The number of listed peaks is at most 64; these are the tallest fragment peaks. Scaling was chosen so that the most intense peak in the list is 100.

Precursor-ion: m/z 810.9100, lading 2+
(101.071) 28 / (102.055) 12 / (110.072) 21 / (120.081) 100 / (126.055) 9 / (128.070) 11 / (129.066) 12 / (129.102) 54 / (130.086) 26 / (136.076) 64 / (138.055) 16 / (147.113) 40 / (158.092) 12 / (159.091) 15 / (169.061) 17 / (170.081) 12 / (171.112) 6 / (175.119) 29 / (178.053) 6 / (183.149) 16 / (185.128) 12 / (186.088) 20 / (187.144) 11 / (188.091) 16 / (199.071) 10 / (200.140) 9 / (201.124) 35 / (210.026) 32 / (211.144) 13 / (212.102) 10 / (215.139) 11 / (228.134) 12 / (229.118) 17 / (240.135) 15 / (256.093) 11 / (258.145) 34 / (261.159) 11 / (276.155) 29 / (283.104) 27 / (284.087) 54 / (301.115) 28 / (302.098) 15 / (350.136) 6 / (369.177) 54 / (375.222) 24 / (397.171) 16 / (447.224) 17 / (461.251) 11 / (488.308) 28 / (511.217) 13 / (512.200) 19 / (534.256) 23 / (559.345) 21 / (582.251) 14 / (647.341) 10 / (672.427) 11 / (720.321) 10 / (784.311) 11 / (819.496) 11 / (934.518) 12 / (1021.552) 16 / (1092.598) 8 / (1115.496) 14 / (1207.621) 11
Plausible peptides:
#1 QGDIN[Deamidated]ASDFLALVEK (confidence 99%)
Formula: C71H113N17O26; Theoretical neutral mass: 1619.8043 Da; Error: +0.7 ppm; Intensity explained: 62%; Cleavages seen: 13 of 14; Species: Homo sapiens; Precursor neutral mass: 1619.805 Da
Assignments: {"101.07": "a1", "102.06": "imm. E", "120.08": "imm. F", "129.10": "y1-H2O", "130.09": "y1-NH3", "147.11": "y1", "158.09": "a2", "169.06": "b2-NH3", "185.13": "LA internal", "186.09": "b2", "201.12": "DI-CO internal", "229.12": "DI internal", "258.15": "y2-H2O", "261.16": "FL internal", "276.16": "y2", "283.10": "b3-H2O", "284.09": "b3-NH3", "301.12": "b3", "350.14": "SDF internal", "375.22": "y3", "397.17": "b4-NH3", "447.22": "DFLA internal", "488.31": "y4", "511.22": "b5-H2O", "512.20": "b5-NH3", "559.35": "y5", "582.25": "b6-H2O", "672.43": "y6", "784.31": "b8-H2O", "819.50": "y7", "934.52": "y8", "1021.55": "y9", "1092.60": "y10", "1115.50": "b11-H2O", "1207.62": "y11"}

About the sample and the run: Organism(s): Homo sapiens. Experimental condition: material: ejaculated spermatozoa. Proteins were cut into peptides with trypsin. The fragments were produced by HCD.